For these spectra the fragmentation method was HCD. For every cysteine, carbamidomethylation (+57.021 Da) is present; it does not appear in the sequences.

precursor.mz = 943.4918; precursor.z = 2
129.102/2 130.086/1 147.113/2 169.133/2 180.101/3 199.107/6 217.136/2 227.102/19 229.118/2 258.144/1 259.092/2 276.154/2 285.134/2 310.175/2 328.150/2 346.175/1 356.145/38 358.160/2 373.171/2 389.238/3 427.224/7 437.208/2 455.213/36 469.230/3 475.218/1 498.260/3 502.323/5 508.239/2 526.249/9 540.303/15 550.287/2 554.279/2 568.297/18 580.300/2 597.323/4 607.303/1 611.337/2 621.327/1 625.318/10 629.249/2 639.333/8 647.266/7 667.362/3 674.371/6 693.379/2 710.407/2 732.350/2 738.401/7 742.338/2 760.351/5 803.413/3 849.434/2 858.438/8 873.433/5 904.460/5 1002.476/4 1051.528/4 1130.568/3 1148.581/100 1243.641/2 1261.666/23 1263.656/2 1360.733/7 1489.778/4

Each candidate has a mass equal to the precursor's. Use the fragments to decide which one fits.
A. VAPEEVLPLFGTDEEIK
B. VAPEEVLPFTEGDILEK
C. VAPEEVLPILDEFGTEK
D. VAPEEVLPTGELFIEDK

Option B: VAPEEVLPFTEGDILEK.

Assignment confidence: 99%
Peak labels:
147.113: y1
276.154: y2
389.238: y3
502.323: y4
674.371: y6
803.413: y7
904.460: y8
1051.528: y9
1148.581: y10
1261.666: y11
1360.733: y12
1489.778: y13
858.438: y15++
526.249: b5
625.318: b6
738.401: b7
129.102: y1-H2O
130.086: y1-NH3
258.144: y2-H2O
1130.568: y10-H2O
849.434: y15-H2O++
508.239: b5-H2O
607.303: b6-H2O
597.323: a6
710.407: a7
199.107: PE-CO internal
227.102: PE internal
229.118: EV internal
259.092: EE internal
346.175: PFT internal
356.145: PEE internal
358.160: EEV internal
455.213: PEEV internal
475.218: PFTE internal
568.297: PEEVL internal
647.266: PFTEGD internal